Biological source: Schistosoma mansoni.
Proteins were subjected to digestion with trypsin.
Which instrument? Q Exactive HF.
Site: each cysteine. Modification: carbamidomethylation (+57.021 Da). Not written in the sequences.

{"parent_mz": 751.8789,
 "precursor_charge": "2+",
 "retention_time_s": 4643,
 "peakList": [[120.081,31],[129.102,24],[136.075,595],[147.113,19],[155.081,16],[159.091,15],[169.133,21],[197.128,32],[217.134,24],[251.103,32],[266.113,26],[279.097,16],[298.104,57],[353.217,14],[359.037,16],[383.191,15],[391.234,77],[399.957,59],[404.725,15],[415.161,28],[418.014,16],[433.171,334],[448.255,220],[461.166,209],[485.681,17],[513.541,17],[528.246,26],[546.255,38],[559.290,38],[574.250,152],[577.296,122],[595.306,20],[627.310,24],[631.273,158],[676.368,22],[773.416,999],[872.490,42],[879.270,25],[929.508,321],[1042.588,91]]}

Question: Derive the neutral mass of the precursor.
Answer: 1501.743 Da, calculated as (m/z − 1.00728) × 2.

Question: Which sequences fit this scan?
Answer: (pyro)-QADYLGVPVEGPFK
Certainty: 0.99

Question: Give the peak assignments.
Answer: 120.081 (immonium F), 129.102 (y1-H2O), 136.075 (immonium Y), 147.113 (y1), 155.081 (a2), 169.133 (int(VP-CO)), 197.128 (int(VP)), 251.103 (int(DY-CO)), 279.097 (int(DY)), 298.104 (b3), 353.217 (int(GVPV)), 383.191 (int(PVEG)), 391.234 (y3), 433.171 (a4), 448.255 (y4), 461.166 (b4), 546.255 (a5), 559.290 (y5-H2O), 574.250 (b5), 577.296 (y5), 627.310 (int(PVEGPF)), 631.273 (b6), 676.368 (y6), 773.416 (y7), 872.490 (y8), 929.508 (y9), 1042.588 (y10)

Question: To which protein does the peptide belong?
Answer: Adenosylhomocysteinase (G4LX03), residues 413 to 426.

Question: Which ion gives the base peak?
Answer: m/z: 773.416 | Ion: y7 | Description: the last 7 residues (PVEGPFK), charge 1+

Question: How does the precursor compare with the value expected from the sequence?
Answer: m/z calculated: 751.8799. Resulting error: -1.4 ppm.

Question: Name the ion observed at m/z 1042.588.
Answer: The peak at m/z 1042.588 belongs to y10, i.e. the last 10 residues (LGVPVEGPFK), charge 1+.